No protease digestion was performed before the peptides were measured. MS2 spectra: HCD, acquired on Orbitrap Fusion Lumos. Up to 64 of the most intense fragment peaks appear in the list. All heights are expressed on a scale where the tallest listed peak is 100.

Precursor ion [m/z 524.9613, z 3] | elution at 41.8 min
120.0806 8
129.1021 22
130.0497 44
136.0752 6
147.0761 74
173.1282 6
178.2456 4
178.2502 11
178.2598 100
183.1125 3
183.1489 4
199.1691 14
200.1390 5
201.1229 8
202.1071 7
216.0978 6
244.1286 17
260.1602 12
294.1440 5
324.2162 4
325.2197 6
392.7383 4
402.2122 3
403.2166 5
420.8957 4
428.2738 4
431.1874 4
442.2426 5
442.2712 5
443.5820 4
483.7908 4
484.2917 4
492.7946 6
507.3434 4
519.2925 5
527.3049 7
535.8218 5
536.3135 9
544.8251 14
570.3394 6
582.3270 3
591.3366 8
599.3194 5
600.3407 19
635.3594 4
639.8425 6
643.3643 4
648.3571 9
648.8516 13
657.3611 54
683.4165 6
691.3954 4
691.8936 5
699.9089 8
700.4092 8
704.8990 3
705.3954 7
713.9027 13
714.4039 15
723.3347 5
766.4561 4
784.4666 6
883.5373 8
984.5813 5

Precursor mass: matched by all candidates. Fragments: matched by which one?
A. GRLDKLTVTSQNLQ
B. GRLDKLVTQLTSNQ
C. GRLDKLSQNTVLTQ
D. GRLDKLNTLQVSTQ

Answer: A
b and y ions matched to peaks: 15 for A, 7 for B, 5 for C and 5 for D.

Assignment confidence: high
Ion assignments: 130.0497 = y1-NH3; 147.0761 = y1; 173.1282 = internal TV-CO; 183.1125 = internal TV-H2O; 201.1229 = internal TV; 216.0978 = internal SQ; 244.1286 = internal DK; 260.1602 = y2; 392.7383 = b7++; 431.1874 = internal TSQN; 442.2426 = b4; 442.2712 = b8++; 483.7908 = b9-H2O++; 484.2917 = b9-H2O++ 13C; 492.7946 = b9++; 527.3049 = b10-H2O++; 536.3135 = b10++; 570.3394 = b5; 591.3366 = b11-H2O++; 600.3407 = b11++; 648.3571 = b12-H2O++; 648.8516 = b12-NH3++; 657.3611 = b12++; 683.4165 = b6; 704.8990 = b13-H2O++; 705.3954 = b13-NH3++; 713.9027 = b13++; 714.4039 = b13++ 13C; 766.4561 = b7-H2O; 784.4666 = b7; 883.5373 = b8; 984.5813 = b9